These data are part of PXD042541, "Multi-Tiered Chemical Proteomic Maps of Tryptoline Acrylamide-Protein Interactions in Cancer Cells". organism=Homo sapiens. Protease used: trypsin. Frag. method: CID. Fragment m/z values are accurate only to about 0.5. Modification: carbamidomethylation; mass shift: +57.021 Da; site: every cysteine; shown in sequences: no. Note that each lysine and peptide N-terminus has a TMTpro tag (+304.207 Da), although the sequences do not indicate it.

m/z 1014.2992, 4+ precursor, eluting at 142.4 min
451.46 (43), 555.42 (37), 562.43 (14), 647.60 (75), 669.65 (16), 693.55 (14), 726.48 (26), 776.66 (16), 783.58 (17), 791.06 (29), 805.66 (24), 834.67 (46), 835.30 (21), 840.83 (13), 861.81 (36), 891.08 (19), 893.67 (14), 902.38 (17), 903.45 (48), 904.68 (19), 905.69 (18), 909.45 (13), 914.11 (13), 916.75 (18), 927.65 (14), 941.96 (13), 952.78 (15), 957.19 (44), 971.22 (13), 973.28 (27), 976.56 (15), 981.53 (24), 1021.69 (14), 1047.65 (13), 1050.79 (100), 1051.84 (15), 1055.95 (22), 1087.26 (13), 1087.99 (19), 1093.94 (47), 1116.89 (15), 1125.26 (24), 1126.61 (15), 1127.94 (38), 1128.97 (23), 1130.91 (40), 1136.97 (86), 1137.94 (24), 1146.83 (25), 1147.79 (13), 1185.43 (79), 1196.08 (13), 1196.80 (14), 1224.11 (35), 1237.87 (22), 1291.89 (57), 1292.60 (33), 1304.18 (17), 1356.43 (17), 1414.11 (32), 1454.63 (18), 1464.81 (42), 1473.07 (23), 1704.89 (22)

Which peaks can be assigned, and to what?
451.46 [y1]; 647.60 [y3]; 776.66 [y4]; 669.65 [y6++]; 726.48 [y7++]; 791.06 [y8++]; 834.67 [y9++]; 891.08 [y10++]; 941.96 [y11++]; 1055.95 [y13++]; 1291.89 [y17++]; 861.81 [y17+++]; 1356.43 [y18++]; 1414.11 [y19++]; 562.43 [b3]; 693.55 [b4]; 927.65 [b6]; 1127.94 [b8]; 916.75 [b14++]; 973.28 [b15++]; 1087.26 [b17++]; 1237.87 [b20++]; 1021.69 [b16-H2O++]; 1128.97 [b8 isotope]

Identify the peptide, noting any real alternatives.
SAVMSFTVTDEPVYIDLTLSENKEEPVK
Confidence: very strong

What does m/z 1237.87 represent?
m/z 1237.87 represents b20++, namely the first 20 residues (SAVMSFTVTDEPVYIDLTLS), charge 2+.

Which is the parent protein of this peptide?
WD repeat-containing protein 43 (WDR43, Q15061), residues 259 to 286.